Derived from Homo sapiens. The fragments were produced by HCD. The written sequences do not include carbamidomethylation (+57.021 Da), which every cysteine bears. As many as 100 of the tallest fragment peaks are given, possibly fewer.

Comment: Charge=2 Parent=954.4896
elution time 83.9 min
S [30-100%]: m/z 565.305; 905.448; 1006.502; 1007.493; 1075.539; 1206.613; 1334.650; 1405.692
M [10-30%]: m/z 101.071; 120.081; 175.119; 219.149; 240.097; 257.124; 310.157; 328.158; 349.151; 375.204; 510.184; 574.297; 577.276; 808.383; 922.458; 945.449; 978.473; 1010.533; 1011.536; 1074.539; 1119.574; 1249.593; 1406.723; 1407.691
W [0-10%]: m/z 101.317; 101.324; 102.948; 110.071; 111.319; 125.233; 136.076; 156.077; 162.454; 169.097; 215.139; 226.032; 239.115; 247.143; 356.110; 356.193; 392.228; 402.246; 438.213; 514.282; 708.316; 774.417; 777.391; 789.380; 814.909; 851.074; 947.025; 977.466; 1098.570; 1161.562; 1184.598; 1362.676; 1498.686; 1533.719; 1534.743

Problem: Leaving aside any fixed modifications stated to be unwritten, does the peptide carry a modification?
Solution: None to report.

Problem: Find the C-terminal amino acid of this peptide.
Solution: It is arginine (R).

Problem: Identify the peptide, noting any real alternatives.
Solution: FVQQAQSLTPQDYNLR
Reliability: confident

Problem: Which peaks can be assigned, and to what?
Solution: {"imm. Q": 101.071, "imm. F": 120.081, "imm. Y": 136.076, "y1": 175.119, "internal LT": 215.139, "a2": 219.149, "b2": 247.143, "internal QQ": 257.124, "internal QQA": 328.158, "internal VQQ": 356.193, "b3": 375.204, "y3": 402.246, "y4": 565.305, "b5": 574.297, "b7": 789.380, "y6": 808.383, "y7": 905.448, "y8": 1006.502, "y9": 1119.574, "y10": 1206.613, "y11": 1334.650, "y12": 1405.692}

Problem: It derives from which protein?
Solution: Protein PRRC1 (PRRC1, Q96M27), residues 373 to 388.

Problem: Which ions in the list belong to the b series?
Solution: b2, b3, b5 and b7.

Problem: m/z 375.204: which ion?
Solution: The ion observed at m/z 375.204 is b3. It represents the first 3 residues (FVQ), charge 1+.